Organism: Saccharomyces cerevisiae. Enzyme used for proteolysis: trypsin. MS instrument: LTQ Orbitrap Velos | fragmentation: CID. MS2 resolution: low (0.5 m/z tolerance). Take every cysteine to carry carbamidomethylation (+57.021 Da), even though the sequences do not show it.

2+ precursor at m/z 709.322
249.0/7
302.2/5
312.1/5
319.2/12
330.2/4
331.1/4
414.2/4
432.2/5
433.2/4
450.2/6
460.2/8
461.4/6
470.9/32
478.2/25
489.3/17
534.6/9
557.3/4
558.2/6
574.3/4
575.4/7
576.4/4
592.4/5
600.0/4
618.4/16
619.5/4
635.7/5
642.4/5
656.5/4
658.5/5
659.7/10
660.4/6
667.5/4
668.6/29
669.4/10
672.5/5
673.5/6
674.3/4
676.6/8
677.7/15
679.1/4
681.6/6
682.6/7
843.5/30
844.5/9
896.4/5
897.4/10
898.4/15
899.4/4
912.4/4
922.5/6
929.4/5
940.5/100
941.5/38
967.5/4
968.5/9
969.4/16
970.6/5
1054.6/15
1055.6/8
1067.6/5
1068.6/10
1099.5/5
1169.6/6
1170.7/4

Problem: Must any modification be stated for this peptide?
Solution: Yes, report oxidation on M1.

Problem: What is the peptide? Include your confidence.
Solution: M[Oxidation]TDNPPQEGLSGR
Est. probability: 99%

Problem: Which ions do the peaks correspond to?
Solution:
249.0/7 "b2"
302.2/5 "y3-NH3"
312.1/5 "?"
319.2/12 "y3"
330.2/4 "?"
331.1/4 "?"
414.2/4 "?"
432.2/5 "y4"
433.2/4 "?"
450.2/6 "a4"
460.2/8 "b4-H2O"
461.4/6 "?"
470.9/32 "y9 2+"
478.2/25 "b4"
489.3/17 "y5"
534.6/9 "?"
557.3/4 "b5-H2O"
558.2/6 "b5-NH3"
574.3/4 "?"
575.4/7 "b5"
576.4/4 "?"
592.4/5 "?"
600.0/4 "?"
618.4/16 "y6"
619.5/4 "y6 isotope"
635.7/5 "?"
642.4/5 "?"
656.5/4 "?"
658.5/5 "?"
659.7/10 "?"
660.4/6 "?"
667.5/4 "?"
668.6/29 "?"
669.4/10 "?"
672.5/5 "b6"
673.5/6 "?"
674.3/4 "?"
676.6/8 "?"
677.7/15 "?"
679.1/4 "?"
681.6/6 "?"
682.6/7 "?"
843.5/30 "y8"
844.5/9 "y8 isotope"
896.4/5 "?"
897.4/10 "?"
898.4/15 "?"
899.4/4 "?"
912.4/4 "b8-NH3"
922.5/6 "y9-H2O"
929.4/5 "b8"
940.5/100 "y9"
941.5/38 "y9 isotope"
967.5/4 "?"
968.5/9 "b9-H2O"
969.4/16 "b9-NH3"
970.6/5 "b9-NH3 isotope"
1054.6/15 "y10"
1055.6/8 "y10 isotope"
1067.6/5 "?"
1068.6/10 "?"
1099.5/5 "b10"
1169.6/6 "?"
1170.7/4 "?"

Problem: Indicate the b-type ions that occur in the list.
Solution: b2, b4, b5, b6, b8 and b10.

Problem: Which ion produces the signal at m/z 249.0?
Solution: The ion b2 gives the peak at m/z 249.0; it corresponds to the first 2 residues (MT), charge 1+.